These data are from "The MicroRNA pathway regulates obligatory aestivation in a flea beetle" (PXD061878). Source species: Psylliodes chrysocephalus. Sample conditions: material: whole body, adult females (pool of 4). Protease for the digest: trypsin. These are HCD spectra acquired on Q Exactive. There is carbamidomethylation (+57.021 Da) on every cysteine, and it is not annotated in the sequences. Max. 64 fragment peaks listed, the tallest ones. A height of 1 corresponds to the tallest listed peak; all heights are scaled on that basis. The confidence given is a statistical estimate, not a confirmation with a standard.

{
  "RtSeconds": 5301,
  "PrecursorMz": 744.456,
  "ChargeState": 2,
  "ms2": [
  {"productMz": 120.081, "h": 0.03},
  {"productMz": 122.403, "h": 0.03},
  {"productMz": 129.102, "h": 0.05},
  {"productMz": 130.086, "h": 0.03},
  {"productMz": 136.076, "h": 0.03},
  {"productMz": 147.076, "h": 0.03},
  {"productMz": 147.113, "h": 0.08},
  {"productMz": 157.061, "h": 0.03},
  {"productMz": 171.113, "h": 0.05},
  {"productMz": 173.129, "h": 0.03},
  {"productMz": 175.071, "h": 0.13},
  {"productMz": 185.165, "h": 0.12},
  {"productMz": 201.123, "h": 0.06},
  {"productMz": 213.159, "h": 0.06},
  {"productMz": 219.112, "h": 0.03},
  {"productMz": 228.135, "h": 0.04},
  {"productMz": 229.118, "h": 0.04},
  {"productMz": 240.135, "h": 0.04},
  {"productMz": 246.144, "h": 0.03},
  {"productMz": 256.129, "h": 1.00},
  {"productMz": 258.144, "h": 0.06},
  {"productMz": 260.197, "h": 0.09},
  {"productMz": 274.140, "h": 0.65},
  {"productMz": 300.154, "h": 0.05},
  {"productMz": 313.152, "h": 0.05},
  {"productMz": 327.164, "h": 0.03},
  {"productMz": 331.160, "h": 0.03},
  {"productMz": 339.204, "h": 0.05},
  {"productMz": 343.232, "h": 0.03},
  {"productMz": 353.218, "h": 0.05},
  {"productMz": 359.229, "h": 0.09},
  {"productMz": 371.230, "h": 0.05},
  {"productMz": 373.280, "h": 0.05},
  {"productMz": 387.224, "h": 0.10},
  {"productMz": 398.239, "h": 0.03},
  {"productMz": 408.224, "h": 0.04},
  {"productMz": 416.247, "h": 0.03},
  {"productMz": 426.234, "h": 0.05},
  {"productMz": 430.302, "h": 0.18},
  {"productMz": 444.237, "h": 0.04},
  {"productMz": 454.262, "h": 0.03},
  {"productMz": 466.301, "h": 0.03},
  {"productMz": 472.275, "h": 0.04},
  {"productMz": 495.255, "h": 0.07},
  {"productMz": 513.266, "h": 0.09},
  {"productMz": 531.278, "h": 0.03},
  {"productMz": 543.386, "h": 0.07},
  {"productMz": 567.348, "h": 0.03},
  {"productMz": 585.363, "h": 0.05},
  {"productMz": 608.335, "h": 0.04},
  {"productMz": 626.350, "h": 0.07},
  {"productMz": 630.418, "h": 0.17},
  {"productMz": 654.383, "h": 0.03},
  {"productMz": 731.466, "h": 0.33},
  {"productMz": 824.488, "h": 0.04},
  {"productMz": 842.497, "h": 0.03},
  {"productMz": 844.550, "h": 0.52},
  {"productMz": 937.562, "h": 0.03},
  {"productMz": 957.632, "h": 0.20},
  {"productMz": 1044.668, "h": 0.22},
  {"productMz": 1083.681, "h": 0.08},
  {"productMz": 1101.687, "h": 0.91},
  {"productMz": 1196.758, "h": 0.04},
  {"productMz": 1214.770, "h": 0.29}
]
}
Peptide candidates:
1. SSVIGSILTSLGLLK (99%)
Elemental formula: C67H122N16O21 | Calculated monoisotopic mass: 1486.8970 Da | From protein: RAP domain-containing protein (PSYICH_LOCUS3204, A0A9P0G4P3) | Protein's organism: Psylliodes chrysocephalus | Neutral mass: 1486.897 Da | Residues whose order the peaks leave open: none
Peak annotations:
256.13 → b3-H2O
1101.69 → y11
274.14 → b3
844.55 → y8
731.47 → y7
1214.77 → y12
1044.67 → y10
957.63 → y9
430.30 → y4
630.42 → y6
175.07 → b2
185.17 → internal-VI-CO
387.22 → b4
513.27 → b6-H2O
260.20 → y2
359.23 → a4
1083.68 → y11-H2O
147.11 → y1
543.39 → y5
626.35 → b7-H2O
258.14 → internal-IGS
213.16 → internal-VI
201.12 → internal-SI
371.23 → internal-IGSI
426.23 → b5-H2O
373.28 → y3
171.11 → internal-IG
129.10 → y1-H2O
240.14 → internal-IGS-H2O
1196.76 → y12-H2O
147.08 → a2
130.09 → y1-NH3
246.14 → a3
157.06 → b2-H2O
173.13 → internal-SI-CO
531.28 → b6